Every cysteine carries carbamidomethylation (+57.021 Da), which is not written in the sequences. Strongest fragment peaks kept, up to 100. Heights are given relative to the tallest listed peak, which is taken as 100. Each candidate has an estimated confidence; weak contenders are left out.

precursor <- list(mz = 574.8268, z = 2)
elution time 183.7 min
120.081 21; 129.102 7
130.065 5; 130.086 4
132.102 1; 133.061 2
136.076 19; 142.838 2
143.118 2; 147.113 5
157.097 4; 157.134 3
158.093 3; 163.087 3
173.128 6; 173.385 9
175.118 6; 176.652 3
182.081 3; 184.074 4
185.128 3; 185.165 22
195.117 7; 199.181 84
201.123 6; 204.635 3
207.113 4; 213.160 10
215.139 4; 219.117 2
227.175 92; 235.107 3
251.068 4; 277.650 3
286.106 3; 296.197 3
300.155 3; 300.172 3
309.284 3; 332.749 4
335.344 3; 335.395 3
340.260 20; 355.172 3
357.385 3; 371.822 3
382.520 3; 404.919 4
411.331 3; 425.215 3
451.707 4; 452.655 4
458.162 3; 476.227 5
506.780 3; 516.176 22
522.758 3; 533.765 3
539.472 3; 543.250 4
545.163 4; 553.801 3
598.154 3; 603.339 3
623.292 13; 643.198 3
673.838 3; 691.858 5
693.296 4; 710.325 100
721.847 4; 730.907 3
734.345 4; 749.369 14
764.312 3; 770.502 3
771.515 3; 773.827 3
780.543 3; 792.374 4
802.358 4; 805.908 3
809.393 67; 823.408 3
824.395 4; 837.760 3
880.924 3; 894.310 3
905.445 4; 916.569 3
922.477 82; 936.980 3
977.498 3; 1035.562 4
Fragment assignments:
175.118 y1
476.227 y4
623.292 y5
710.325 y6
809.393 y7
922.477 y8
1035.562 y9
227.175 b2
340.260 b3
158.093 y1-NH3
693.296 y6-NH3
792.374 y7-NH3
905.445 y8-NH3
199.181 a2
185.165 LV-CO internal
207.113 SF-CO internal
213.160 LV internal
235.107 SF internal
120.081 immonium F
Proposed sequence: LLLVSFD(-18.01)GFR
Reliability: probable
Chemical formula: C56H85N13O13
Calculated mass: 1147.6390 Da
Bonds covered: 7 of 9
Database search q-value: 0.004
Residues whose order the peaks leave open: D7-F9

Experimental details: Sample details: organism: human gut microbiota; material: fecal microbes (stool). The protease used was trypsin. MS/MS on Orbitrap Fusion, fragmentation by HCD.